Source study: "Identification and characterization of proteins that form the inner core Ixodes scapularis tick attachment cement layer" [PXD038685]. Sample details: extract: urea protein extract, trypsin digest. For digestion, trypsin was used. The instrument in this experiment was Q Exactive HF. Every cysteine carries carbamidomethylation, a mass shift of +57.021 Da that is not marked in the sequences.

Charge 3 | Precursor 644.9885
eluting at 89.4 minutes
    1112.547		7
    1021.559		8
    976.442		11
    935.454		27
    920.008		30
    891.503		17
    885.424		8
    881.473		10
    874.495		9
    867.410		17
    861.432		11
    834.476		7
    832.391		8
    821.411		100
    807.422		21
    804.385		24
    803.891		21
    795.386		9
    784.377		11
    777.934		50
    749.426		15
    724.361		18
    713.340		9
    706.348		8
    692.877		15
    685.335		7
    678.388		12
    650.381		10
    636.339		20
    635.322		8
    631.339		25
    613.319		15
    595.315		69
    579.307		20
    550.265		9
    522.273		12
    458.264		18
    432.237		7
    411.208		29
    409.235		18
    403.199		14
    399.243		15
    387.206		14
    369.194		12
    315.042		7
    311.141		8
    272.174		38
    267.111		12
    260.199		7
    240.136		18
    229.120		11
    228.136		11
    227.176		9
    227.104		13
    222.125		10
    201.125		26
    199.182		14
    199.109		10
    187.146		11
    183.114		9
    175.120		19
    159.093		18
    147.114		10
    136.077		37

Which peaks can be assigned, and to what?
175.120 (y1 +R), 272.174 (y2 +P), 409.235 (y3 +H), 595.315 (y4 +W), 724.361 (y5 +E), 821.411 (y6 +P), 411.208 (y6 2+), 935.454 (y7 +N), 240.136 (b2 +[-17.0265]-QK), 387.206 (b3 +F), 550.265 (b4 +Y), 713.340 (b5 +Y), 784.377 (b6 +A), 885.424 (b7 +T), 1112.547 (b9 +LN), 706.348 (y5-H2O), 804.385 (y6-NH3), 222.125 (b2-H2O), 369.194 (b3-H2O), 867.410 (b7-H2O), 522.273 (a4), 685.335 (a5), 199.109 (internal PE-CO), 227.104 (internal PE), 228.136 (internal LN), 311.141 (internal FY), 136.077 (immonium Y), 159.093 (immonium W)

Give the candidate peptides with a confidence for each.
[-17.0265]-QKFYYATLNPEWHPR, 0.99

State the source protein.
Putative vitellogenin-2 (A0A4D5RG15, Ixodes scapularis), residues 1017 to 1031; the same sequence is also encoded elsewhere (other genes: 1).